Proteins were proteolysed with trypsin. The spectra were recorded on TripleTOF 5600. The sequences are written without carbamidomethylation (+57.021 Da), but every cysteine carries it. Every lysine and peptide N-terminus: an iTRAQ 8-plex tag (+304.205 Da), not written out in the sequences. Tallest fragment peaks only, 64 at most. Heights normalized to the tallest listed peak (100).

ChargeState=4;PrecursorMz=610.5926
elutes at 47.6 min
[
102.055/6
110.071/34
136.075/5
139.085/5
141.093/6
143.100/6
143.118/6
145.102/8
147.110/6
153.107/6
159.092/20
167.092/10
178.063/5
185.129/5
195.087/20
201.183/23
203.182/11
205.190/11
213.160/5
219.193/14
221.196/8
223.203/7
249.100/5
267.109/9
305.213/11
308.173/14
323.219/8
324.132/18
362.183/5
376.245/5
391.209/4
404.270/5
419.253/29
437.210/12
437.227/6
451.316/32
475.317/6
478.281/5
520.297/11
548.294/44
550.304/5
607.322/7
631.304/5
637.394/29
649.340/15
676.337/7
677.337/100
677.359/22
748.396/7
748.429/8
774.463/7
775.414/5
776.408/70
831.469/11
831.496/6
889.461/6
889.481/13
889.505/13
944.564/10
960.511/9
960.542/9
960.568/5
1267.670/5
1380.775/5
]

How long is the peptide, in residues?
A total of 16 residues.

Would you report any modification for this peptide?
No modifications to list.

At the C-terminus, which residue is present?
K = lysine.

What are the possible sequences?
NEEVLAVLGHELGHWK - 0.99

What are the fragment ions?
677.34 -> b3+ | 776.41 -> b4+ | 548.29 -> b2+ | 110.07 -> imm H | 451.32 -> y1+ | 419.25 -> b1+ | 637.39 -> y2+ | 195.09 -> int. GH | 159.09 -> imm W | 649.34 -> a3+ | 308.17 -> int. LGH | 889.51 -> b5+ | 437.21 -> int. LGHE | 831.47 -> y4+ | 305.21 -> tag ion | 520.30 -> a2+ | 944.56 -> y5+ | 167.09 -> int. GH-CO | 960.54 -> b6+ | 267.11 -> int. HE | 774.46 -> y3+ | 748.40 -> b11++ | 102.06 -> imm E | 185.13 -> int. LA | 1267.67 -> y8+ | 213.16 -> int. VL | 1380.78 -> y9+

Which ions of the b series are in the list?
b1, b2, b3, b4, b5, b6 and b11.

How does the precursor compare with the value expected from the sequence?
-4.9 ppm, based on a calculated m/z of 610.5956.